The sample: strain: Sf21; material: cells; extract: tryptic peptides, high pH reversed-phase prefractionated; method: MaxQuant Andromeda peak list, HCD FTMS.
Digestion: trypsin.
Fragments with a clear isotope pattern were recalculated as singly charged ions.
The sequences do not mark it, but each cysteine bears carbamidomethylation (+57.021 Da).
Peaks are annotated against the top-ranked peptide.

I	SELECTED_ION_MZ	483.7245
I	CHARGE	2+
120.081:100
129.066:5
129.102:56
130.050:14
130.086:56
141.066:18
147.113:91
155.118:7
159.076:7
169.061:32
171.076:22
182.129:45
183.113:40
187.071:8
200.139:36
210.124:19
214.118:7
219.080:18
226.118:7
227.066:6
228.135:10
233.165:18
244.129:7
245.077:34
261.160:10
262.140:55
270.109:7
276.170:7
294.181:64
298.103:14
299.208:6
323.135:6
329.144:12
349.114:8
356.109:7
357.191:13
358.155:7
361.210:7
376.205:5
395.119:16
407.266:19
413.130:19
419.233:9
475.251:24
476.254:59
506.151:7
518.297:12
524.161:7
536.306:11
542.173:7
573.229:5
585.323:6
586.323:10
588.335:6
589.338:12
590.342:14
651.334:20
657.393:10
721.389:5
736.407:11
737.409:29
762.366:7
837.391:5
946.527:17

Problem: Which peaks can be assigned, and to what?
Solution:
120.081: imm(F)
129.102: y1-H2O+
130.086: y1-NH3+
147.113: y1+
159.076: a2+
169.061: b2-H2O+
187.071: b2+
276.170: y2-H2O+
294.181: y2+
298.103: b3-H2O+
407.266: y3+
413.130: b4-H2O+
518.297: y4-H2O+
536.306: y4+
542.173: b5-H2O+
651.334: y5+
762.366: y6-H2O+
837.391: y7+

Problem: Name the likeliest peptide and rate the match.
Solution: EGEDELFK (99%)

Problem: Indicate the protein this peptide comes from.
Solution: NADH dehydrogenase [ubiquinone] 1 beta subcomplex subunit 9 (LOC118277210, A0A2H1WY34, Spodoptera frugiperda), residues 66 to 73.

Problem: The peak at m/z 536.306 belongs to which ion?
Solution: Ion: y4+. m/z: 536.306. Corresponds to the last 4 residues (ELFK), charge 1+.